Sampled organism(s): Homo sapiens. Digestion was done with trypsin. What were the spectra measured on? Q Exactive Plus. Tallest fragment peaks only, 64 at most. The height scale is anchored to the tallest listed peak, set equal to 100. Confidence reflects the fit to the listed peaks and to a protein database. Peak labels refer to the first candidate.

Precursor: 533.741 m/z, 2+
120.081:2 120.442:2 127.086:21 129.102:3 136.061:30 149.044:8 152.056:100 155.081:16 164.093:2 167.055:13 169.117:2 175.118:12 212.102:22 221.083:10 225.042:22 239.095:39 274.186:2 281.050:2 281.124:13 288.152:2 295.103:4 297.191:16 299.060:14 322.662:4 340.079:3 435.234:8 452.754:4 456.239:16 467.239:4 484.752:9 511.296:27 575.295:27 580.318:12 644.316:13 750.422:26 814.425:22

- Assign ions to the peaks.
  - 175.118: y(1) +R
- 274.186: y(2) +V
- 575.295: y(5) +PGM[+15.9949]
- 288.152: y(5)++
- 155.081: b(2) +GP
- 212.102: b(3) +G
- 511.296: y(5)-CH4SO
- 644.316: y(6)-H3PO4
- 322.662: y(6)-H3PO4++
- 814.425: y(8)-H3PO4
- 456.239: y(9)-H3PO4++
- 127.086: a(2)
- 484.752: parent-H3PO4++

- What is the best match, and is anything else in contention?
  GPGLS[+79.9663]PGM[+15.9949]VR, probability 98%

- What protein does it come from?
  Filamin-A (FLNA, P21333), residues 1455 to 1464.

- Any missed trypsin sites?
  No missed sites.

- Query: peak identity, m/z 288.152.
  m/z 288.152 is y(5)++: the last 5 residues (PGMVR), charge 2+.

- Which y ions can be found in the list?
  y1, y2 and y5.